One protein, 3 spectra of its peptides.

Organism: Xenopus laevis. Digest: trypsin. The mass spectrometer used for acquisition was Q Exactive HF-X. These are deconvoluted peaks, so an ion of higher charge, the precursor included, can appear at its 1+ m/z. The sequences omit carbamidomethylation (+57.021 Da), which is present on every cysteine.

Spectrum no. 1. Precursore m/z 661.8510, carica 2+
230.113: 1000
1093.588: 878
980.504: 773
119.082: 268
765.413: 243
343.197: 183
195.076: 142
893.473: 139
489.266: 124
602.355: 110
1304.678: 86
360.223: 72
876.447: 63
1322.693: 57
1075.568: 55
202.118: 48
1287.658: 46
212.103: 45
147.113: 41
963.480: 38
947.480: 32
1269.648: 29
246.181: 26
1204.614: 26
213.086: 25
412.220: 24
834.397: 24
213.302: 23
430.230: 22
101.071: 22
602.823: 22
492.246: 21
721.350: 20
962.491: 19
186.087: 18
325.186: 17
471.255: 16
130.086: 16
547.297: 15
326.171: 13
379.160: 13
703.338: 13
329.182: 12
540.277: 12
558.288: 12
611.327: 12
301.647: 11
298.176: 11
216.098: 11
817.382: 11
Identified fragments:
- 230.113: b2
- 1093.588: y9
- 980.504: y8
- 765.413: y6
- 343.197: b3
- 893.473: y7
- 489.266: y4
- 602.355: y5
- 360.223: y3
- 876.447: y7-17
- 1322.693: prec
- 1075.568: y9-18
- 202.118: a2
- 212.103: b2-18
- 147.113: y1
- 963.480: b8
- 246.181: y2
- 1204.614: y10-17
- 213.086: b2-17
- 412.220: b4-18
- 430.230: b4
- 101.071: imm. Q
- 492.246: internal LSQY
- 721.350: b6
- 962.491: y8-18
- 325.186: b3-18
- 471.255: y4-18
- 130.086: y1-17
- 547.297: y9^2
- 326.171: b3-17
- 379.160: internal SQY
- 703.338: b6-18
- 329.182: internal QLS
- 540.277: b5-18
- 558.288: b5
- 611.327: y10^2
- 216.098: internal SQ
Peptide call: TQLSQYIENVK
Confidence: 0.99

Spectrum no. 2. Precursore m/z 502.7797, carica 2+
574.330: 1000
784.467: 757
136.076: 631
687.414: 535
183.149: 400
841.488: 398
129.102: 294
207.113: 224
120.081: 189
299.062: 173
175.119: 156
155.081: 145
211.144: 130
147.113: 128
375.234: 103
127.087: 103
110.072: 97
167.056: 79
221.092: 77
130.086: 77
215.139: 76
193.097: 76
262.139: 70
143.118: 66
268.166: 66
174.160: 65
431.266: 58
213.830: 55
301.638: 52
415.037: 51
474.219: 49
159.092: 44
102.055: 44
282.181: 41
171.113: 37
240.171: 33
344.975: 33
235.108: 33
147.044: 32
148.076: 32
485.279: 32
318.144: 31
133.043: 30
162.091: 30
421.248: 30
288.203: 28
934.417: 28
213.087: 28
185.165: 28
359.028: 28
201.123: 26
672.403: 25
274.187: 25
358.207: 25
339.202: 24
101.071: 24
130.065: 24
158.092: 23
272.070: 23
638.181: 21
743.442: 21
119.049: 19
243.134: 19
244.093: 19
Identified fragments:
- 574.330: y5
- 784.467: y7
- 136.076: imm. Y
- 687.414: y6
- 183.149: internal PL-28
- 841.488: y8
- 175.119: y1
- 155.081: internal GP
- 211.144: internal PL
- 375.234: y3
- 127.087: internal GP-28
- 221.092: b2
- 193.097: a2
- 268.166: internal GPL
- 282.181: internal PLA
- 485.279: y4-18
- 318.144: b3
- 421.248: y8^2
- 288.203: y2
- 201.123: internal SI
- 358.207: y3-17
- 339.202: internal GPLA
- 101.071: imm. Q
- 158.092: y1-17
Peptide call: YGPLAQSIR
Confidence: 0.99

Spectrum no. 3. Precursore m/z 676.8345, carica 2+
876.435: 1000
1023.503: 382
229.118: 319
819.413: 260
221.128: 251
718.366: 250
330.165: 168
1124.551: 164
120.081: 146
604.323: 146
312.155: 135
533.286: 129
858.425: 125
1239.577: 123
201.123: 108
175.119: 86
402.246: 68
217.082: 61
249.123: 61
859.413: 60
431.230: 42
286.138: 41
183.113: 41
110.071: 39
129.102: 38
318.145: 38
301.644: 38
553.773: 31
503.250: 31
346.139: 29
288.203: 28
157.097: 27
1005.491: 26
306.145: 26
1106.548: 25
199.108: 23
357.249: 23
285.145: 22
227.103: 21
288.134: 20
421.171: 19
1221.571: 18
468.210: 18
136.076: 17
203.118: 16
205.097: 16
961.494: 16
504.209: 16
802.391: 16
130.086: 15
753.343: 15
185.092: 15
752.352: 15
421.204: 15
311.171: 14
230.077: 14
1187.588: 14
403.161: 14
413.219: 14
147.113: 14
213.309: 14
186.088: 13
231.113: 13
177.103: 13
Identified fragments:
- 876.435: y8
- 1023.503: y9
- 229.118: b2
- 819.413: y7
- 221.128: internal TF-28
- 718.366: y6
- 330.165: b3
- 1124.551: y10
- 120.081: imm. F
- 604.323: y5
- 312.155: b3-18
- 533.286: y4
- 858.425: y8-18
- 1239.577: y11
- 201.123: a2
- 175.119: y1
- 402.246: y3
- 217.082: internal DT
- 249.123: internal TF
- 859.413: y8-17
- 553.773: y10-18^2
- 503.250: y9-18^2
- 288.203: y2
- 1005.491: y9-18
- 306.145: internal TFG
- 1106.548: y10-18
- 288.134: internal TFG-18
- 421.171: internal DTFG
- 1221.571: y11-18
- 205.097: internal FG
- 802.391: y7-17
- 186.088: internal NA
- 231.113: internal TF-18
- 177.103: internal FG-28
Peptide call: LDTFGTNAMNLR
Confidence: 0.99

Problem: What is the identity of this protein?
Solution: Apolipoprotein A-I precursor (apoa1.S, Q7SZA1).

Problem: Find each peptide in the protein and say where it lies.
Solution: LDTFGTNAMNLR (73-84), TQLSQYIENVK (210-220), YGPLAQSIR (223-231).

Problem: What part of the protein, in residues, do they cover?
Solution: Coverage 12% (32/260 residues).